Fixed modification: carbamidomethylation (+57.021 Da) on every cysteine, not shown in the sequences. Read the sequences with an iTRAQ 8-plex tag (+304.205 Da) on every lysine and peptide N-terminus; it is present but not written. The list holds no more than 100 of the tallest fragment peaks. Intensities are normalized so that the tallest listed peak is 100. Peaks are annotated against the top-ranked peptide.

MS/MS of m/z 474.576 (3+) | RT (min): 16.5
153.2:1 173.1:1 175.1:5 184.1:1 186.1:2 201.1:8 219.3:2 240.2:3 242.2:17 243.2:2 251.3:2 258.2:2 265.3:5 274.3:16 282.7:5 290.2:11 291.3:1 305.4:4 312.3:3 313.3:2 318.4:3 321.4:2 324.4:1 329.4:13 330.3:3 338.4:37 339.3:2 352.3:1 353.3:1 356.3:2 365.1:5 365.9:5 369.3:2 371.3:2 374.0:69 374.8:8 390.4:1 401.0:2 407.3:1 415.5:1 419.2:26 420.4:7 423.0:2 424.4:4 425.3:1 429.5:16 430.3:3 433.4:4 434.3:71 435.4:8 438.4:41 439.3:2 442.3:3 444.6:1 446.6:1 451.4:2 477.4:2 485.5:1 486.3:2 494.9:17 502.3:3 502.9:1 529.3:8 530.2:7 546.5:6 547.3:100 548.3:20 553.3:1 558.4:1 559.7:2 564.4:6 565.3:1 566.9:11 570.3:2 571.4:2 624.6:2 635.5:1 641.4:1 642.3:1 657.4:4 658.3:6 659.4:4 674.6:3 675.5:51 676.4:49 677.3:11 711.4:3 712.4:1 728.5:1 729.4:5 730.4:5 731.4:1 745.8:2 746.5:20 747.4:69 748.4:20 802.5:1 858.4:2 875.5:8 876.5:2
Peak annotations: 175.1: y1, 290.2: y2, 419.2: y3, 547.3: y4, 274.3: y4²⁺, 747.4: y6, 494.9: y8²⁺, 434.3: b1, 675.5: b3, 746.5: b4, 374.0: b4²⁺, 502.3: b6²⁺, 566.9: b7²⁺, 730.4: y6-NH3, 338.4: b3²⁺ or y5²⁺, 429.5: b5-H2O²⁺ or y7-H2O²⁺, 438.4: y7²⁺ or b5²⁺, 529.3: y4-H2O or b2-H2O, 420.4: y3 13C, 435.4: b1 13C, 548.3: y4 13C, 731.4: y6-NH3 13C, 748.4: y6 13C
Ranking: {"ELQAEQEDR": "very strong, 99%"}
Modified residues: only the fixed ones
Chemical formula: C51[13C]7H96N17[15N]O23
Monoisotopic mass: 1420.7101 Da
Matched intensity: 69%
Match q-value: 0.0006
Neutral mass: 1420.706 Da
Residues the ladder does not order: L2-Q3

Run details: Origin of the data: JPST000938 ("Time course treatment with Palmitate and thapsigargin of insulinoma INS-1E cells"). The sample derives from Rattus rattus. Conditions of this sample: material: INS-1E insulinoma cells; strain: INS-1E. Digestion of the proteins employed trypsin. Acquisition: CID on LTQ Orbitrap Velos. MS2 resolution: low (0.5 m/z tolerance).